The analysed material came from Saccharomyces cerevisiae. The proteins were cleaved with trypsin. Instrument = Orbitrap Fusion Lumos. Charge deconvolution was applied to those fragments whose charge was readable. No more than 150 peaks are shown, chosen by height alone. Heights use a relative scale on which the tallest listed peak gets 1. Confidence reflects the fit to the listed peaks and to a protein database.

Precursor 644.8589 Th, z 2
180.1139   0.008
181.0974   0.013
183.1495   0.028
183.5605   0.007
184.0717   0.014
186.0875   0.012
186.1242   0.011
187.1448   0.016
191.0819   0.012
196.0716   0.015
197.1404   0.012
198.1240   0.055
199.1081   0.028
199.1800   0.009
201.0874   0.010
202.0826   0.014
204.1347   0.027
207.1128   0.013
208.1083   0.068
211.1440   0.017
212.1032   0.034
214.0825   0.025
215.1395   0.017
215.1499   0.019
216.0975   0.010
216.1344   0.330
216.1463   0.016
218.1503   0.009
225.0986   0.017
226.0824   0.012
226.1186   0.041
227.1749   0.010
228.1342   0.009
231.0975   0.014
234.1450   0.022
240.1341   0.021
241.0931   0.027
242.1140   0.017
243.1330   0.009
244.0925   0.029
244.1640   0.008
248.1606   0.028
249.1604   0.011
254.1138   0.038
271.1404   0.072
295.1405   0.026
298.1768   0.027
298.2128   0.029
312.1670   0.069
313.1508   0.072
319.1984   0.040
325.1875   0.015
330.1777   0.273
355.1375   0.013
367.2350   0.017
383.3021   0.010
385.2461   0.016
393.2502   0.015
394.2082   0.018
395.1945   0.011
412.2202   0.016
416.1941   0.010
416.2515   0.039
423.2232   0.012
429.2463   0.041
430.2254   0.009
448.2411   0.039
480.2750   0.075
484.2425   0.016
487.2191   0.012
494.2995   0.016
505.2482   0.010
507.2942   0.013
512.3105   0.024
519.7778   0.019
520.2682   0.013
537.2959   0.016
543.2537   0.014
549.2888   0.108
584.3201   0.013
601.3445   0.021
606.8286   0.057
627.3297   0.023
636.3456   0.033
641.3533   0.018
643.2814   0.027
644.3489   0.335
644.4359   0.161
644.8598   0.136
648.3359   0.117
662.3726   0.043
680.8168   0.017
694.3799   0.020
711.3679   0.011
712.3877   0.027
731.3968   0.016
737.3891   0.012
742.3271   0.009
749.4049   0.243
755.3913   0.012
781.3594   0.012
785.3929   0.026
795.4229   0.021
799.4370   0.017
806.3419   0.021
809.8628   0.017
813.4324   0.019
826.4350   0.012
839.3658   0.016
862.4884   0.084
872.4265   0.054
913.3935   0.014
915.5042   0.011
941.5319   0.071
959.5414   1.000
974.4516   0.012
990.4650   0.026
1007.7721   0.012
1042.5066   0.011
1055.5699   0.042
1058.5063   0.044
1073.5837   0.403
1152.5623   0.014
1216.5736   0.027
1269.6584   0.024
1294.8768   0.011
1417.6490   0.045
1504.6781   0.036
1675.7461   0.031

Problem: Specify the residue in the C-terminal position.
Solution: The residue is lysine (K).

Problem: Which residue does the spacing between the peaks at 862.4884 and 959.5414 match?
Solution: Taking the difference yields 97.0530, in agreement with proline (P), residue mass 97.0528.

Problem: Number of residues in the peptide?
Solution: Length: 12 residues.

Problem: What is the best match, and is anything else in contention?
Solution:
1) SKNPLSLTEATK (very strong)

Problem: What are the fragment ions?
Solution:
248.16,y2
319.20,y3
448.24,y4
549.29,y5
662.37,y6
749.40,y7
862.49,y8
959.54,y9
480.28,y9++
1073.58,y10
537.30,y10++
601.34,y11++
216.13,b2
330.18,b3
430.23,y4-H2O
731.40,y7-H2O
941.53,y9-H2O
1055.57,y10-H2O
198.12,b2-H2O
199.11,b2-NH3
312.17,b3-H2O
313.15,b3-NH3
636.35,precursor-NH3++
644.86,precursor++
183.15,internal-PL-CO
187.14,internal-LT-CO
201.09,internal-EA
211.14,internal-PL
212.10,internal-NP
215.14,internal-LT
231.10,internal-TE
298.18,internal-PLS
325.19,internal-NPL
412.22,internal-NPLS
512.31,internal-PLSLT
641.35,internal-PLSLTE

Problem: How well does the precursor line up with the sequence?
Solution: Calculated m/z: 644.8590; error: -0.1 ppm.

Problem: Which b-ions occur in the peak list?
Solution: b2 and b3.